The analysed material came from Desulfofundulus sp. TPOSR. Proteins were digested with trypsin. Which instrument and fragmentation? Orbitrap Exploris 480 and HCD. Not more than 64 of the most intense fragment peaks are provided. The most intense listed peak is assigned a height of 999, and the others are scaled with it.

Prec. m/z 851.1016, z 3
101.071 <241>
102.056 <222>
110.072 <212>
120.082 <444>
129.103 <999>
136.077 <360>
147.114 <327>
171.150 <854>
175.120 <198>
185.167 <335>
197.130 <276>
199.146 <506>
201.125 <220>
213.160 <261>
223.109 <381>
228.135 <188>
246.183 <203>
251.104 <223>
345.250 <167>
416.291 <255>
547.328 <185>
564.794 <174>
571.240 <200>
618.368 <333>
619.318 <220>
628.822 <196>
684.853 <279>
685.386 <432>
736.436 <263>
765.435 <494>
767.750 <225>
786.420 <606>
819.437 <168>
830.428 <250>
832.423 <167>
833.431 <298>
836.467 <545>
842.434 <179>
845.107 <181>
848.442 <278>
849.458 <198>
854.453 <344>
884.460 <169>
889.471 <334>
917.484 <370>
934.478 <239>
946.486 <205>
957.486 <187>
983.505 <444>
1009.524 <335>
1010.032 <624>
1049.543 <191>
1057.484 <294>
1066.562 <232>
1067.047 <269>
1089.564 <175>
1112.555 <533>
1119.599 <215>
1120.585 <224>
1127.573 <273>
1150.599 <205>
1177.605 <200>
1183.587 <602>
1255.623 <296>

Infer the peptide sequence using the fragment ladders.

Given a precursor m/z of 851.1016 and a charge of 3+, the neutral mass equals 2550.283 Da.

Reading from the C-terminal end, the y series starts at water plus a proton (19.018):
y1 147.114: +128.096 = K
y2 246.183: +99.069 = V
y3 345.250: +99.067 = V
y4 416.291: +71.041 = A
y5 547.328: +131.037 = M
y6 618.368: +71.040 = A
y7 765.435: +147.067 = F
y8 836.467: +71.032 = A
y9 983.505: +147.038 = M(+15.99)
y10 1112.555: +129.050 = E
y11 1183.587: +71.032 = A
Delta (MH+ - last y): 1367.70 = unidentified residues

b ladder, starting at 1.007 for a proton, read from the N-terminus:
b2 199.146: +198.139 = maybe V + V
b 685.386: +486.240 = unidentified residues
b 1127.573: +442.187 = unidentified residues
b 1255.623: +128.050 = Q

Across the two ladders, b 1255.623 to the complement of y 1183.587: 113.09 = L/I

Together the steps give [198.139][486.240][442.187]QLAEM[Oxidation]AFAMAVVK, with each open stretch written as its mass. Any L could be I.

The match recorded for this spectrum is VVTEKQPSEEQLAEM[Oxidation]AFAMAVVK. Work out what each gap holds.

VV weighs 198.137, for the gap of 198.139.
TEKQ weighs 486.244, for the gap of 486.240.
PSEE weighs 442.170, for the gap of 442.187.
Total: 2550.271 Da calculated, 2550.283 Da from the precursor.

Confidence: very high, 99%
Assignments: 101.071 [immonium Q]; 102.056 [immonium E]; 120.082 [immonium F]; 129.103 [y1-H2O]; 147.114 [y1]; 171.150 [a2]; 199.146 [b2]; 246.183 [y2]; 345.250 [y3]; 416.291 [y4]; 547.328 [y5]; 571.240 [int PSEEQ]; 618.368 [y6]; 619.318 [b11-H2O^2]; 684.853 [b12^2]; 685.386 [b6]; 765.435 [y7]; 819.437 [y8-NH3]; 836.467 [y8]; 845.107 [prec-H2O^3]; 983.505 [y9]; 1112.555 [y10]; 1119.599 [y11-CH4SO]; 1127.573 [b10]; 1183.587 [y11]; 1255.623 [b11]